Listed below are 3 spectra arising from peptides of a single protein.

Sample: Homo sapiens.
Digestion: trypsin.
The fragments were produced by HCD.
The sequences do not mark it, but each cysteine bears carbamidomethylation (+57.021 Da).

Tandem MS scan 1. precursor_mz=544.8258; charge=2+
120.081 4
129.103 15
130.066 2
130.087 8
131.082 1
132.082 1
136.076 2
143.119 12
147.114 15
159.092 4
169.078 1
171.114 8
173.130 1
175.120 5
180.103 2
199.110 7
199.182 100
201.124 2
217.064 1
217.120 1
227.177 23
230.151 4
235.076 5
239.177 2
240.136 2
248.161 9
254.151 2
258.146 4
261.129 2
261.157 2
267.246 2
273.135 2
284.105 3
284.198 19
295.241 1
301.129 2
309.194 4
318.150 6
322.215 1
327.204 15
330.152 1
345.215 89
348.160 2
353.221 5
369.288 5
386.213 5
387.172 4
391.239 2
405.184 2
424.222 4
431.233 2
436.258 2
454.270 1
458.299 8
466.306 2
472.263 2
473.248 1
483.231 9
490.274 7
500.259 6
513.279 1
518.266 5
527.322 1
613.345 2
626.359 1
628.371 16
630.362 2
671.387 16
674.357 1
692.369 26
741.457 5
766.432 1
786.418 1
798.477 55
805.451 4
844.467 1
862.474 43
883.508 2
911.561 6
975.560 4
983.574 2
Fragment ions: [(147.11, "y1 +K"), (248.16, "y2 +T"), (345.22, "y3 +P"), (458.30, "y4 +L"), (692.37, "y6 +M[Oxidation]S"), (805.45, "y7 +L"), (862.47, "y8 +G"), (975.56, "y9 +L"), (227.18, "b2 +LL"), (284.20, "b3 +G"), (129.10, "y1-H2O"), (130.09, "y1-NH3"), (230.15, "y2-H2O"), (327.20, "y3-H2O"), (527.32, "y5-H2O"), (628.37, "y6-CH4SO"), (674.36, "y6-H2O"), (741.46, "y7-CH4SO"), (798.48, "y8-CH4SO"), (844.47, "y8-H2O"), (911.56, "y9-CH4SO"), (613.35, "b6-H2O"), (199.18, "a2"), (143.12, "int. LG-CO"), (171.11, "int. LG"), (173.13, "int. SL-CO"), (199.11, "int. PT"), (201.12, "int. SL"), (217.06, "int. M[Oxidation]S-H2O"), (235.08, "int. M[Oxidation]S"), (261.13, "int. LM[Oxidation]"), (318.15, "int. GLM[Oxidation]"), (330.15, "int. LM[Oxidation]S-H2O"), (348.16, "int. LM[Oxidation]S"), (405.18, "int. GLM[Oxidation]S"), (431.23, "int. LGLM[Oxidation]")]
Possible sequences: {"LLGLM[Oxidation]SLPTK": "99%"}

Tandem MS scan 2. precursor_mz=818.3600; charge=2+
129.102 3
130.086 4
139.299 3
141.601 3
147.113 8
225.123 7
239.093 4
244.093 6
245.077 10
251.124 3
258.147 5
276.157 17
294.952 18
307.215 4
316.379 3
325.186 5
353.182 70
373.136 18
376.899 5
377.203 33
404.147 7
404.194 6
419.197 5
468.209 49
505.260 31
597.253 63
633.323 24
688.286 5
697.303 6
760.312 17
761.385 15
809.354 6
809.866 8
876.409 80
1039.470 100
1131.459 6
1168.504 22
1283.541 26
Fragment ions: [(147.11, "y1 +K"), (276.16, "y2 +E"), (377.20, "y3 +T"), (505.26, "y4 +Q"), (633.32, "y5 +Q"), (761.39, "y6 +Q"), (876.41, "y7 +D"), (1039.47, "y8 +Y"), (1168.50, "y9 +E"), (1283.54, "y10 +D"), (225.12, "b2 +[Gln->pyro-Glu]-QL"), (353.18, "b3 +Q"), (468.21, "b4 +D"), (597.25, "b5 +E"), (760.31, "b6 +Y"), (1131.46, "b9 +DQQ"), (129.10, "y1-H2O"), (130.09, "y1-NH3"), (258.15, "y2-H2O"), (697.30, "y11-H2O^2"), (325.19, "a3"), (809.35, "prec-H2O^2"), (244.09, "int. QD"), (245.08, "int. DE"), (373.14, "int. QDE")]
Possible sequences: {"[Gln->pyro-Glu]-QLQDEYDQQQTEK": "99%"}

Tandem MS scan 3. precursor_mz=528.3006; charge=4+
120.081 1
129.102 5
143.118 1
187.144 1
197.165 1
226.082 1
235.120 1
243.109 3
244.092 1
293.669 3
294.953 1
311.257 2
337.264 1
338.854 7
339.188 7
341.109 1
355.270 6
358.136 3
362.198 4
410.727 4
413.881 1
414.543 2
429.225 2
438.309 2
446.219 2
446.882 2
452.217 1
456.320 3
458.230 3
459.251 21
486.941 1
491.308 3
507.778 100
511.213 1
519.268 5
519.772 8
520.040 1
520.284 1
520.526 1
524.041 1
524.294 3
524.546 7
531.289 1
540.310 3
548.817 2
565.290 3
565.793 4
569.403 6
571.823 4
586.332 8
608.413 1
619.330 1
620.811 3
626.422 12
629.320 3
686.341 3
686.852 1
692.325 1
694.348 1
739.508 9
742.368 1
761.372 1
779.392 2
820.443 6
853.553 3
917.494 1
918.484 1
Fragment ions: [(586.33, "y5"), (293.67, "y5^2"), (362.20, "y6^2 +H"), (820.44, "y7 +P"), (410.73, "y7^2"), (917.49, "y8 +P"), (459.25, "y8^2"), (507.78, "y9^2 +P"), (338.85, "y9^3"), (565.29, "y10^2 +D"), (629.32, "y11^2 +Q"), (686.34, "y12^2 +N"), (355.27, "b3 +KIL"), (456.32, "b4 +T"), (569.40, "b5 +L"), (626.42, "b6 +G"), (739.51, "b7 +L"), (853.55, "b8 +N"), (491.31, "b9^2 +Q"), (548.82, "b10^2 +D"), (620.81, "y11-NH3^2"), (438.31, "b4-H2O"), (608.41, "b6-H2O"), (540.31, "b10-NH3^2"), (524.04, "prec-NH3^4"), (235.12, "int. PH"), (243.11, "int. NQ"), (244.09, "int. QD"), (358.14, "int. NQD"), (429.23, "int. PPPH"), (339.19, "y9^3+i")]
Possible sequences: {"KILTLGLNQDPPPHPSNLR": "99%"}

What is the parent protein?
Rabenosyn-5 (RBSN, Q9H1K0).

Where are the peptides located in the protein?
KILTLGLNQDPPPHPSNLR (335-353), LLGLMSLPTK (370-379), QLQDEYDQQQTEK (491-503).

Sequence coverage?
The coverage comes to 42 of 784 residues, or 5%.